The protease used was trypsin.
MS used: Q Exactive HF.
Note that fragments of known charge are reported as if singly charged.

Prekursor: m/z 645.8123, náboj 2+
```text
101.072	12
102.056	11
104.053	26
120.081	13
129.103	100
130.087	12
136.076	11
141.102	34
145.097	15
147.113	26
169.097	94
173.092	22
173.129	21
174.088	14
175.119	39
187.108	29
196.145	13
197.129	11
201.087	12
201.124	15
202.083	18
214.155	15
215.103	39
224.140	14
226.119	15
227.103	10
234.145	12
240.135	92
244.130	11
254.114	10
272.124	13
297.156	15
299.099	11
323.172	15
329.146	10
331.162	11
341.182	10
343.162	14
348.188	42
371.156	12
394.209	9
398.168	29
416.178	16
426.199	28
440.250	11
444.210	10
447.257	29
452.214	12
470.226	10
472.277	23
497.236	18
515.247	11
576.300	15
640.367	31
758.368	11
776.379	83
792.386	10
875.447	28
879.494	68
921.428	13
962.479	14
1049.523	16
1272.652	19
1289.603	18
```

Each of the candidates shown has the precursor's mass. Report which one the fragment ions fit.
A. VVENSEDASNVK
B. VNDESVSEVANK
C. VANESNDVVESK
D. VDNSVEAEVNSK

D, that is, VDNSVEAEVNSK.

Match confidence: 0.99
Labelled peaks: 102.06 -> imm E, 129.10 -> y1-H2O, 130.09 -> y1-NH3, 147.11 -> y1, 187.11 -> a2, 215.10 -> b2, 234.15 -> y2, 329.15 -> b3, 331.16 -> y3-NH3, 343.16 -> internal EVN, 348.19 -> y3, 398.17 -> b4-H2O, 416.18 -> b4, 447.26 -> y4, 497.24 -> b5-H2O, 515.25 -> b5, 576.30 -> y5, 758.37 -> y7-H2O, 776.38 -> y7, 875.45 -> y8, 962.48 -> y9